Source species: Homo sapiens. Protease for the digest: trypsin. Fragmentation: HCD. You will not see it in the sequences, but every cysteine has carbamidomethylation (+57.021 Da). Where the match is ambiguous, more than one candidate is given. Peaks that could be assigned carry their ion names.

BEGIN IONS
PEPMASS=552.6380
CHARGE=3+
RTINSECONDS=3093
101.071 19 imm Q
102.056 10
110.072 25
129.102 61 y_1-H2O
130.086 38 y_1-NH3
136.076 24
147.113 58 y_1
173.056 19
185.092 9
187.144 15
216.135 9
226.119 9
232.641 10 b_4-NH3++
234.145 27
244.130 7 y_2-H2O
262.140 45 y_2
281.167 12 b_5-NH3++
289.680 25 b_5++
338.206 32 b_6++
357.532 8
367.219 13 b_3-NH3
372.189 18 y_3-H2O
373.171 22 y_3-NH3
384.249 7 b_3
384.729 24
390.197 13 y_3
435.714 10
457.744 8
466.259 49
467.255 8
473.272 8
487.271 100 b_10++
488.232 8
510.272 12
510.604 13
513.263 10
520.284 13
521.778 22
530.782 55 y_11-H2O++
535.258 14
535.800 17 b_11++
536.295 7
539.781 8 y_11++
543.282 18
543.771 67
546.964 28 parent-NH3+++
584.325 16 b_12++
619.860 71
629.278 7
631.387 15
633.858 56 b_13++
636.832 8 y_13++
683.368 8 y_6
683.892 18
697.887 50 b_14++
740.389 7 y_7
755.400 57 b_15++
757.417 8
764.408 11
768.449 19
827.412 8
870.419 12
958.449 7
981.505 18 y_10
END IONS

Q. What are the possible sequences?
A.
1. RRAPPPPGSGPPVQDK (confidence 99%)

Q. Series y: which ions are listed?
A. y1, y2, y3, y6, y7, y10, y11 and y13.

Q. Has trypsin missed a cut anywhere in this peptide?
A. 2 altogether: after R1 and R2.

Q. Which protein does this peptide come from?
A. Protein cordon-bleu (COBL, O75128), residues 300 to 315.